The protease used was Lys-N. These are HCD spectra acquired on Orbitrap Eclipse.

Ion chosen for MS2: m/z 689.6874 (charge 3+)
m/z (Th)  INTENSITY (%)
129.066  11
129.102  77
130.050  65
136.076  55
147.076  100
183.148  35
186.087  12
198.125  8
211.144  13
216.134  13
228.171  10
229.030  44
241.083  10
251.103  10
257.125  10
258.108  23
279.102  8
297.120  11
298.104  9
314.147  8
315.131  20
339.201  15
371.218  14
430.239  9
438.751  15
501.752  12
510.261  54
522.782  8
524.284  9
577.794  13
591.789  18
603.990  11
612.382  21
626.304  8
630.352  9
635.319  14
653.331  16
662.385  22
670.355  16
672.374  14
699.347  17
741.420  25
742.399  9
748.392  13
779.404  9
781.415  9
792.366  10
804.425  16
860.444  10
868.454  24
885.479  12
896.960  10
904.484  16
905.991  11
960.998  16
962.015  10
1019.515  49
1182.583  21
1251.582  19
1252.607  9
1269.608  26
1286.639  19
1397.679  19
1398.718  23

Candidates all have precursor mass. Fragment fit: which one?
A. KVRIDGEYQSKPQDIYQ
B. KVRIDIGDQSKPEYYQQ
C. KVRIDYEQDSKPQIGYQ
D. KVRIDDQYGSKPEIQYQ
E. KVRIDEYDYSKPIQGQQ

Answer: E, KVRIDEYDYSKPIQGQQ. A count of matched b and y ions gives 6 for A, 5 for B, 5 for C, 4 for D and 20 for E.

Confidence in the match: 0.99
Annotation: 147.076 (y1) | 130.050 (y1-NH3) | 136.076 (immonium Y) | 510.261 (b8++) | 1019.515 (b8) | 1269.608 (b10) | 741.420 (b6) | 868.454 (b14++) | 258.108 (y2-NH3) | 612.382 (b5) | 1182.583 (b9) | 315.131 (y3-NH3) | 1397.679 (b11) | 1251.582 (b10-H2O) | 591.789 (b9++) | 699.347 (b11++) | 653.331 (y6-NH3) | 960.998 (b16++) | 804.425 (b13++) | 904.484 (b7) | 670.355 (y6) | 339.201 (PIQ internal) | 635.319 (b10++) | 371.218 (b6++) | 211.144 (b2-NH3) | 216.134 (SK internal) | 186.087 (QG internal) | 885.479 (y8) | 501.752 (b8-NH3++) | 129.066 (y1-H2O) | 896.960 (b15++) | 257.125 (y2-H2O) | 228.171 (b2) | 251.103 (YS internal) | 781.415 (y7-NH3) | 1252.607 (b10-NH3) | 524.284 (PIQGQ internal) | 198.125 (SK-H2O internal) | 626.304 (b10-H2O++) | 314.147 (y3-H2O)